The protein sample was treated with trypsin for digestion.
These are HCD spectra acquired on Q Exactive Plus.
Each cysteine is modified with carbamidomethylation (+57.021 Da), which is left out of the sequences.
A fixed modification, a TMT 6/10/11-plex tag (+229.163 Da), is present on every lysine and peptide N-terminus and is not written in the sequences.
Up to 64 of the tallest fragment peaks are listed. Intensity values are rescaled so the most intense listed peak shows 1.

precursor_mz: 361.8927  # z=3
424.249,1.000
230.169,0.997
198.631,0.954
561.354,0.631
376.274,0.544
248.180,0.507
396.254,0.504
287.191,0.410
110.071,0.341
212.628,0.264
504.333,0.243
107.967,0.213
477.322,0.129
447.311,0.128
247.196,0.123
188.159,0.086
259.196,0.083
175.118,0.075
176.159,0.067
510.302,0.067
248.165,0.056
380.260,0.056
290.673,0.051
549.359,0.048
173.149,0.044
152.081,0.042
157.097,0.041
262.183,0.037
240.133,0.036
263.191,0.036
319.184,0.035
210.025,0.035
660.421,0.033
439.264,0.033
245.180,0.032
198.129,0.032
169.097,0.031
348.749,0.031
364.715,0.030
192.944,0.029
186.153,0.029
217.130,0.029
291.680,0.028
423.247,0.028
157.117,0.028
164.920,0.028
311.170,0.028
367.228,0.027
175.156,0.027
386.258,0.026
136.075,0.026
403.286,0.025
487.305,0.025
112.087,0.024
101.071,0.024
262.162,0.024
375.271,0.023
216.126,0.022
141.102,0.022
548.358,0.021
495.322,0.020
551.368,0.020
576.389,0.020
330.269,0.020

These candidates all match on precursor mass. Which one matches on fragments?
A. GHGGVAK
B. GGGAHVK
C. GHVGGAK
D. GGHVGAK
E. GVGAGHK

Chosen: C (GHVGGAK).

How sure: 99%
Marked peaks: 110.071 imm(H), 157.097 internal VG, 212.628 b2^2, 230.169 cleaved tag, 259.196 a1, 262.162 b3^2, 287.191 b1, 290.673 b4^2, 319.184 b5^2, 376.274 y1, 396.254 a2, 424.249 b2, 447.311 y2, 487.305 y3-17, 495.322 a3, 504.333 y3, 561.354 y4, 660.421 y5